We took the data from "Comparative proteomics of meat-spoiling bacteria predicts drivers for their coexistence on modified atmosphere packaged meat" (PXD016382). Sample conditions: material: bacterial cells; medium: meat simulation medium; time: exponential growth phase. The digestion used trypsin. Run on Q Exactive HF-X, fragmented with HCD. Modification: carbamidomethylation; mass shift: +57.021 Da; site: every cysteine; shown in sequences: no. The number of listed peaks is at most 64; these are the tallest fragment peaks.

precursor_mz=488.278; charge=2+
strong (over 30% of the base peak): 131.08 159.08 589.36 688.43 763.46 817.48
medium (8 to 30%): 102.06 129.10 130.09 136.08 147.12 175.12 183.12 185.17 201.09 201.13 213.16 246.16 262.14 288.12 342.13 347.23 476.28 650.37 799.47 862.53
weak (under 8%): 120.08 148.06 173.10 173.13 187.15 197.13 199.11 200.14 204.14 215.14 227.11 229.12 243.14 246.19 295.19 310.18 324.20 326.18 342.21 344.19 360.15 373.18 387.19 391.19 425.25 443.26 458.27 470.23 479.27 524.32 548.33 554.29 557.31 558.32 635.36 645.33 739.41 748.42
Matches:
  SAEVLETVK (99%)
Modified residues: none; Elemental formula: C42H74N10O16; Theoretical neutral mass: 974.5284 Da; Intensity explained: 70%; Backbone bonds with an ion: 7 of 8; Protein: Dihydrolipoyl dehydrogenase (lpdA, A0A1D2L484); Protein positions: 56-64; Species: Brochothrix thermosphacta; Measured neutral mass: 974.541 Da
Peaks accounted for:
mz,ion
147.12,y1 +K
246.19,y2 +V
347.23,y3 +T
476.28,y4 +E
589.36,y5 +L
295.19,y5++
688.43,y6 +V
817.48,y7 +E
159.08,b2 +SA
288.12,b3 +E
387.19,b4 +V
129.10,y1-H2O
130.09,y1-NH3
458.27,y4-H2O
799.47,y7-H2O
131.08,a2
479.27,precursor-H2O++
173.10,internal-AE-CO
173.13,internal-TV-CO
183.12,internal-TV-H2O
185.17,internal-VL-CO
201.09,internal-AE
201.13,internal-TV
213.16,internal-VL
215.14,internal-LE-CO
229.12,internal-EV
243.14,internal-LE
324.20,internal-EVL-H2O
326.18,internal-LET-H2O
342.21,internal-EVL
344.19,internal-LET
443.26,internal-VLET
102.06,imm. E